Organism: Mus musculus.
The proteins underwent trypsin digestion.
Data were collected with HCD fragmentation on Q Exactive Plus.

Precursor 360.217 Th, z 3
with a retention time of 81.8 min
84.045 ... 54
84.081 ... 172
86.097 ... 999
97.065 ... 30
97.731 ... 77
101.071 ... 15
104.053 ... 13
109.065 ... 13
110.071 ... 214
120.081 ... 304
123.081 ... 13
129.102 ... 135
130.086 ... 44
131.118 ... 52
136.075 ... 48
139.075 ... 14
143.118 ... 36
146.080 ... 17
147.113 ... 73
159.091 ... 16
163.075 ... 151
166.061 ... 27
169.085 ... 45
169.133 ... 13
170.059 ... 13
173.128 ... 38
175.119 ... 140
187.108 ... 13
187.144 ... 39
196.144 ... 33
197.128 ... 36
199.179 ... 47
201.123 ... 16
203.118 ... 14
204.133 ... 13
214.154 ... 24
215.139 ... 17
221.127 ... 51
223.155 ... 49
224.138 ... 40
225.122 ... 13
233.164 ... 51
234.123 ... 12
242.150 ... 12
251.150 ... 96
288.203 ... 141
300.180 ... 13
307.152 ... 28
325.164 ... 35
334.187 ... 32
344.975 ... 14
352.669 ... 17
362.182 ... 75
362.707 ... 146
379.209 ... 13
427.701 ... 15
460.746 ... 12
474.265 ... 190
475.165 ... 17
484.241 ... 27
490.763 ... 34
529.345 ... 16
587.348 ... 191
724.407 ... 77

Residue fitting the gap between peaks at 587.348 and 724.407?
The gap equals 137.059 and corresponds to histidine (H), which has a residue mass of 137.059.

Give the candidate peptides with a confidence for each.
LQLHLGEIR
Probability correct: 95%

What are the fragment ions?
175.119 y1 +R
288.203 y2 +I
474.265 y4 +GE
587.348 y5 +L
724.407 y6 +H
362.707 y6 2+
242.150 b2 +LQ
224.138 b2-H2O
225.122 b2-NH3
214.154 a2
223.155 internal LH-CO
251.150 internal LH
379.209 internal QLH
84.045 imm(E-H2O)
86.097 imm(L/I)
101.071 imm(Q)
110.071 imm(H)

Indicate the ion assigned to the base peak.
The peak at m/z 86.097 comes from imm(L/I), that is, the immonium ion of leucine or isoleucine.